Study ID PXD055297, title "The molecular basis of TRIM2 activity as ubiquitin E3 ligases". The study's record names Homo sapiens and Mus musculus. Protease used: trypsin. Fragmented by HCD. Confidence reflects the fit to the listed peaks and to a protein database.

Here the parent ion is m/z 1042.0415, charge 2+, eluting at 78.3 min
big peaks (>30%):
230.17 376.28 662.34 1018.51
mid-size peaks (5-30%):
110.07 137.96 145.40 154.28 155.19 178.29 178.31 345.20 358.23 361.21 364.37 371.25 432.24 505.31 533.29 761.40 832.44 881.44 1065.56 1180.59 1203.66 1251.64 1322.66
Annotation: y1 +K[TMT6plex] = 376.28; y5 = 881.44; y7 +AL = 1065.56; y8 +D = 1180.59; y9 +A = 1251.64; y10 +A = 1322.66; b1 +[TMT6plex]-M = 361.21; b2 +A = 432.24; b3 +T = 533.29; b4 +E = 662.34; b5 +V = 761.40; b6 +A = 832.44; b8 +AD = 1018.51; a3 = 505.31; whole tag = 230.17
Best hit: [TMT6plex]-MATEVAADALGEEW[Trp->Kynurenin]K[TMT6plex]
Match confidence: 85%
Modified residues: a TMT 6/10/11-plex tag on the N-terminus, oxidation to kynurenine on W14 and a TMT 6/10/11-plex tag on K15; Calculated mass: 2082.0709 Da; Mass error: -1.2 ppm; Backbone bonds with an ion: 10 of 14; Order not fixed by the main ion series: A9-L10, G11-W14